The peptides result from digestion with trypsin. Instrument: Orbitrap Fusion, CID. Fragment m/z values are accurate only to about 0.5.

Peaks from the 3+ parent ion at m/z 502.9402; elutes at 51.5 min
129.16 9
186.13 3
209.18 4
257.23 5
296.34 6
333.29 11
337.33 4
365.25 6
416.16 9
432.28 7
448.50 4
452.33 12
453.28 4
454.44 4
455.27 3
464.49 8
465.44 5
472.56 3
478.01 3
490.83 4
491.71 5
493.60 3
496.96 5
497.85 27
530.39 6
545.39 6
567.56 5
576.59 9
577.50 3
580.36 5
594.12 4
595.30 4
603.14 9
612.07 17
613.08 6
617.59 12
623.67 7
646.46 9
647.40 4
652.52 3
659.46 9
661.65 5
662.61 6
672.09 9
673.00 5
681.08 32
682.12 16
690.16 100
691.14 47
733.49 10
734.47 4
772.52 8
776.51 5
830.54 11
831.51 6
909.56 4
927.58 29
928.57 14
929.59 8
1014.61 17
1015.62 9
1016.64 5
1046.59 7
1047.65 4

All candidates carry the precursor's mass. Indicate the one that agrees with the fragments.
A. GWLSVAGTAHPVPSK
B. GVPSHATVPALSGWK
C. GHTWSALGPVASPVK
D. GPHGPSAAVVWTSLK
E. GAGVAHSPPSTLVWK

GAGVAHSPPSTLVWK (E).

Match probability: 99%
Assignments: b2 = 129.16, b3 = 186.13, a4 = 257.23, y2 = 333.29, y7++ = 416.16, y3 = 432.28, y8++ = 464.49, y4 = 545.39, y10++ = 576.59, b7 = 580.36, y11++ = 612.07, y5 = 646.46, y5 isotope = 647.40, b8-H2O = 659.46, y12++ = 661.65, b14-H2O++ = 672.09, b14++ = 681.08, y13++ = 690.16, y6 = 733.49, y6 isotope = 734.47, y7 = 830.54, y7 isotope = 831.51, y8-H2O = 909.56, y8 = 927.58, y8 isotope = 928.57, y9 = 1014.61, y9 isotope = 1015.62